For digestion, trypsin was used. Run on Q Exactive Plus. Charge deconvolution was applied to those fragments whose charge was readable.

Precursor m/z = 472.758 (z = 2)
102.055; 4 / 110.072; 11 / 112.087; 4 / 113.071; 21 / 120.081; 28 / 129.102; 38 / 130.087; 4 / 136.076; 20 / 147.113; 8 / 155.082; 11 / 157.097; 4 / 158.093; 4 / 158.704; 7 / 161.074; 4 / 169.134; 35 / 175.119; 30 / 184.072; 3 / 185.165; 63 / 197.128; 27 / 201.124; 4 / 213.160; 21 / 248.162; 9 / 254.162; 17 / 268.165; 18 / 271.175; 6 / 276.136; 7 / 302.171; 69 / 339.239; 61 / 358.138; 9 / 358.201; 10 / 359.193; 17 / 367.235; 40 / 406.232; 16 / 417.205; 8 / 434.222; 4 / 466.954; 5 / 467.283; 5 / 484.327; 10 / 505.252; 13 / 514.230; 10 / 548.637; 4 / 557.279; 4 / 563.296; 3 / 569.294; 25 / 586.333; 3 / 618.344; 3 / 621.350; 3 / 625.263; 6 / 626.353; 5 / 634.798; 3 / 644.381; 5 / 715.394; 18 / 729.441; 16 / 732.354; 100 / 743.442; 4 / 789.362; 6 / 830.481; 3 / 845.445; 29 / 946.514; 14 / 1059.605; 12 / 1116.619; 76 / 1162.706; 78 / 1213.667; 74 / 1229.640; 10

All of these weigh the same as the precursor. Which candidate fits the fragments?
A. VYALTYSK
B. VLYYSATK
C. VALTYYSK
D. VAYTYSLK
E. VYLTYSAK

B fits best. Matches (b and y ions) = 2 for A, 7 for B, 2 for C, 2 for D and 3 for E.

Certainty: confident, 99%
Interpreted peaks:
732.35: y6+
302.17: y3-NH3+
185.17: a2+
129.10: y1-H2O+
845.45: y7+
569.29: y5+
213.16: b2+
136.08: immonium Y
406.23: y4+
248.16: y2+
147.11: y1+
130.09: y1-NH3+